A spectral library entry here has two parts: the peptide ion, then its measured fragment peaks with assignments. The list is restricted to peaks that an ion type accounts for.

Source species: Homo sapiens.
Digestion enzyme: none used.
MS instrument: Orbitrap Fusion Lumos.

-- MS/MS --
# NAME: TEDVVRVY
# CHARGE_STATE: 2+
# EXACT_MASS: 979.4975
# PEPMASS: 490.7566
m/z | RelativeIntensity | ion
:--- | :--- | :---
102.055 | 26 | imm(E)
136.076 | 36 | imm(Y)
182.082 | 32 | y1
203.103 | 296 | a2
213.088 | 39 | b2-18
231.098 | 221 | b2
281.151 | 13 | y2
328.115 | 25 | b3-18
346.126 | 98 | b3
350.686 | 14 | b6^2
417.199 | 12 | a4
437.252 | 68 | y3
445.194 | 18 | b4
536.321 | 189 | y4
635.390 | 166 | y5
700.365 | 31 | b6
750.417 | 999 | y6
799.434 | 14 | b7
861.449 | 44 | y7-18
879.461 | 99 | y7
Certainty: confident